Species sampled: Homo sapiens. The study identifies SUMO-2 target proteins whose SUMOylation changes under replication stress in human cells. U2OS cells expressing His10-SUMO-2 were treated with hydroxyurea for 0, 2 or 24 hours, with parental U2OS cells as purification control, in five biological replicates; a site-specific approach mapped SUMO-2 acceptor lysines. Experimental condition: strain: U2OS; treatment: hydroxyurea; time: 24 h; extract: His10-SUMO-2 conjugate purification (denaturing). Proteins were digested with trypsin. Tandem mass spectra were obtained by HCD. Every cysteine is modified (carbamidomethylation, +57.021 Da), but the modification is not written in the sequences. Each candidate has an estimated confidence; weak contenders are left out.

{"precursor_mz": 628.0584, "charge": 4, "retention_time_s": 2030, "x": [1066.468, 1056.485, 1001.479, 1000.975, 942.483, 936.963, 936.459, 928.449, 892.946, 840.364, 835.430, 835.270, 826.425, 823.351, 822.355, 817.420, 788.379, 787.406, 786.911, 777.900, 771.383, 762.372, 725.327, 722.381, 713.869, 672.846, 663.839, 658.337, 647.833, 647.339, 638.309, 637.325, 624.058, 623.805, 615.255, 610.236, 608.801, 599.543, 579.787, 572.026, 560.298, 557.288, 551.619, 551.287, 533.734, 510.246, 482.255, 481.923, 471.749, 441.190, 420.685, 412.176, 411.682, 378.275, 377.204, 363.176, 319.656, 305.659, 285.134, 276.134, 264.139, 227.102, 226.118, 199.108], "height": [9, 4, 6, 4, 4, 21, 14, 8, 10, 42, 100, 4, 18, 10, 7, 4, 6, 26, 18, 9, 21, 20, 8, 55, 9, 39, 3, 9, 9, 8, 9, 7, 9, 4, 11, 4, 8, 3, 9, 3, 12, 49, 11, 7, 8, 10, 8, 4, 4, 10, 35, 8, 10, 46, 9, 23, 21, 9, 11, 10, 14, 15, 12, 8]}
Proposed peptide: PQHFQSDPEVASLPRRDGDTEK [high, 99%]
PTMs: none
Matched intensity: 66%
Bond coverage: 11 of 21
Measured neutral mass: 2508.204 Da
Interpreted peaks: {"835.430": "y(15)^2", "722.381": "y(13)^2", "557.288": "y(15)^3", "840.364": "b(7)", "672.846": "y(12)^2", "420.685": "b(7)^2", "363.176": "b(3)", "936.963": "y(17)^2 M+1", "319.656": "b(5)^2", "826.425": "y(15)-H2O^2", "227.102": "int(PE)", "936.459": "y(17)^2", "226.118": "b(2)", "285.134": "int(HF)", "510.246": "b(4)", "892.946": "y(16)^2", "411.682": "b(7)-H2O^2", "276.134": "int(FQ)", "777.900": "y(14)-H2O^2", "624.058": "precursor-NH3^4 M+1", "377.204": "y(3)", "1066.468": "b(9)", "713.869": "y(13)-NH3^2", "638.309": "b(5)", "412.176": "b(7)-NH3^2", "199.108": "int(PE-CO)", "533.734": "b(9)^2", "637.325": "y(11)^2", "822.355": "b(7)-H2O", "788.379": "b(21)^3", "1001.479": "b(18)-NH3^2 M+1", "1000.975": "b(18)-NH3^2", "623.805": "precursor-NH3^4", "481.923": "y(13)^3", "663.839": "y(12)-H2O^2"}